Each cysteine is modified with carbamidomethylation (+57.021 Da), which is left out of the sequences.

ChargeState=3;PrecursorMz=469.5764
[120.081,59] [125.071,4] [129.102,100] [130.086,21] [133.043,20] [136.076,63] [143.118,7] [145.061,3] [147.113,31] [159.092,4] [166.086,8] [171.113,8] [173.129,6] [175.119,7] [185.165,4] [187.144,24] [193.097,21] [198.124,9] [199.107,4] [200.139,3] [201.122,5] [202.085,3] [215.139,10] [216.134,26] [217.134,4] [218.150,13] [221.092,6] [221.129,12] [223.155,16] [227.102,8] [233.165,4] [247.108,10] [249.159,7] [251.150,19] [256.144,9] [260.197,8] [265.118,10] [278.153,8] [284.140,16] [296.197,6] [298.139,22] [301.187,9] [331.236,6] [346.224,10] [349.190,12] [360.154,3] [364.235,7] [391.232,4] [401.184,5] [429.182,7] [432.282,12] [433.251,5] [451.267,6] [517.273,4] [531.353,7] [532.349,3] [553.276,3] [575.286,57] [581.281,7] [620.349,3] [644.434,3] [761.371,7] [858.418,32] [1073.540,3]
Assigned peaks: y1 +K 147.113 | y2 +M 278.153 | y3 +A 349.190 | y5 +PE 575.286 | y6 +W 761.371 | y7 +P 858.418 | y9 +SK 1073.540 | b2 +LG 171.113 | y1-18 129.102 | y1-17 130.086 | a2 143.118 | int. PEA 298.139 | int. PEAM 429.182 | immonium Y 136.076 | immonium W 159.092
Likeliest peptide: LGYSKPWPEAMK (confidence 99%)
Mods: none; Formula: C66H99N15O17S; Theoretical neutral mass: 1405.7064 Da; Precursor error: +0.7 ppm; Bonds covered: 8 of 11; Protein: Angiotensin-converting enzyme (Ace, P09470); Location: 1178-1189; Precursor neutral mass: 1405.707 Da; Residues the ladder does not order: L1-G2, S4-K5, P8-E9

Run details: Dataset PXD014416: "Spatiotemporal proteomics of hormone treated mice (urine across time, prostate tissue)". The analysed material came from Mus musculus. Sample conditions: material: prostate; treatment: untreated; time: 8 weeks. Digestion of the proteins employed trypsin. Note that the data were acquired on Q Exactive with HCD fragmentation.